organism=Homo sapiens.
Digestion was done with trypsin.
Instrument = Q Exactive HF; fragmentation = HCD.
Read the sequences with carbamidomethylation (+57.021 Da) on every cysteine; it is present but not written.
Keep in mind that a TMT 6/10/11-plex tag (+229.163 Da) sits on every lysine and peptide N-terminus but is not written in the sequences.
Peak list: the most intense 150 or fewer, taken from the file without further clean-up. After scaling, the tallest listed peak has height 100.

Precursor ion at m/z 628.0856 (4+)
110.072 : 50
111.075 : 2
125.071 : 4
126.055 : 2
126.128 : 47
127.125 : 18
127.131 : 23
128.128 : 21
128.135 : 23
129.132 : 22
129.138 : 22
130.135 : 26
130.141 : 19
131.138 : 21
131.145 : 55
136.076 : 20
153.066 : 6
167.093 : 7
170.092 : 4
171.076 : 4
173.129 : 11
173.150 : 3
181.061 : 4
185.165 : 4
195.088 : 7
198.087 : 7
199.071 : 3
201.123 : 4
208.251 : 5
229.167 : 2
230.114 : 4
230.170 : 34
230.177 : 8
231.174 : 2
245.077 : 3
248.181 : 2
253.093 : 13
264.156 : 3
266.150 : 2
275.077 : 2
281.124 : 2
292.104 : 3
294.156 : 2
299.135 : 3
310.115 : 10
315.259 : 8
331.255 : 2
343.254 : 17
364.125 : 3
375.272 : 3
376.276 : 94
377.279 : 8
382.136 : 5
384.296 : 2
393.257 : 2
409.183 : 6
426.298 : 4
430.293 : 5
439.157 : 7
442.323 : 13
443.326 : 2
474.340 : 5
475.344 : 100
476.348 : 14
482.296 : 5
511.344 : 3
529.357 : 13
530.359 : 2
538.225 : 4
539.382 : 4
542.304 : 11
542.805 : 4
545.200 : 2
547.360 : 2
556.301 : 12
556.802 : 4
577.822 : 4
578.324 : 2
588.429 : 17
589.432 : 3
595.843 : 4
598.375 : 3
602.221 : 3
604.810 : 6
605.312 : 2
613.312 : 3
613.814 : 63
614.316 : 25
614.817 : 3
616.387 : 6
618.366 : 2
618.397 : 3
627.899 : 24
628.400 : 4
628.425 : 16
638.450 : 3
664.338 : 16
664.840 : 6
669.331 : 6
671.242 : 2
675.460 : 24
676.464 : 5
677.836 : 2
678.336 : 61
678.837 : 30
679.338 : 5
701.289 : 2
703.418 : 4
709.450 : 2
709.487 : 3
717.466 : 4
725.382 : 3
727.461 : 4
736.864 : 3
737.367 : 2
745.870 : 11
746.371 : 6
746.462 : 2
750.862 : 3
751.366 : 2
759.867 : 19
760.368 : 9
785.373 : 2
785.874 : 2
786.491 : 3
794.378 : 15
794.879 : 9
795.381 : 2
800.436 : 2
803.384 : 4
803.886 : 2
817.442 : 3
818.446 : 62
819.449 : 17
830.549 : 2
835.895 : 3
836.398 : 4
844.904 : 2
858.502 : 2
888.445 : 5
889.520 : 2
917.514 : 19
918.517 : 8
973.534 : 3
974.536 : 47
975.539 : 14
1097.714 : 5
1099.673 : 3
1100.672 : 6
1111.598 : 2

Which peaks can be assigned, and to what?
475.344 → y2
376.276 → y1
613.814 → b10++
818.446 → b6
678.336 → b11++
131.145 → reporter ion
110.072 → immonium H
126.128 → reporter ion
974.536 → b8
230.170 → cleaved tag
678.837 → b11++ M+1
130.135 → reporter ion
614.316 → b10++ M+1
675.460 → y4
127.131 → reporter ion
128.135 → reporter ion
129.132 → reporter ion
129.138 → reporter ion
128.128 → reporter ion
131.138 → reporter ion
136.076 → immonium Y
130.141 → reporter ion
917.514 → b7
759.867 → b12++
127.125 → reporter ion
819.449 → b6 M+1
343.254 → b1
588.429 → y3
794.378 → b13-H2O++
975.539 → b8 M+1
476.348 → y2 M+1
529.357 → b3
253.093 → internal-HD
442.323 → b2
556.301 → b9++
173.129 → internal-SL-CO
310.115 → internal-GHD
794.879 → b13-H2O++ M+1
760.368 → b12++ M+1
377.279 → y1 M+1
315.259 → a1
918.517 → b7 M+1
439.157 → internal-GHDE
195.088 → internal-GH
167.093 → internal-GH-CO
604.810 → b10-H2O++
669.331 → b11-H2O++
616.387 → b4
409.183 → internal-DVGH
382.136 → internal-HDE
679.338 → b11++ M+2
676.464 → y4 M+1
201.123 → internal-SL
230.114 → internal-TQ
703.418 → b5
556.802 → b9++ M+1
803.384 → b13++
614.817 → b10++ M+2
750.862 → b12-H2O++
598.375 → b4-H2O
511.344 → b3-H2O
589.432 → y3 M+1
786.491 → y5-NH3
364.125 → internal-HDE-H2O
245.077 → internal-DE
800.436 → b6-H2O
605.312 → b10-H2O++ M+1
751.366 → b12-H2O++ M+1
889.520 → a7
231.174 → cleaved tag M+1
530.359 → b3 M+1
803.886 → b13++ M+1
795.381 → b13-H2O++ M+2
294.156 → internal-VGH
111.075 → immonium H M+1
844.904 → b14-H2O++
393.257 → y5-H2O++
545.200 → internal-HDEY
443.326 → b2 M+1
1111.598 → b9

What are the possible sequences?
IVSSSDVGHDEYSTQSLVK (confident, 99%)

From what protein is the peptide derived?
Spectrin beta chain, non-erythrocytic 1 (SPTBN1, Q01082), residues 766 to 784.

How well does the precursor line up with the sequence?
Calc. m/z 628.0851, error +0.8 ppm.

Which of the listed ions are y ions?
y1, y2, y3 and y4.

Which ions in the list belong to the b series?
b1, b2, b3, b4, b5, b6, b7, b8, b9, b10, b11, b12 and b13.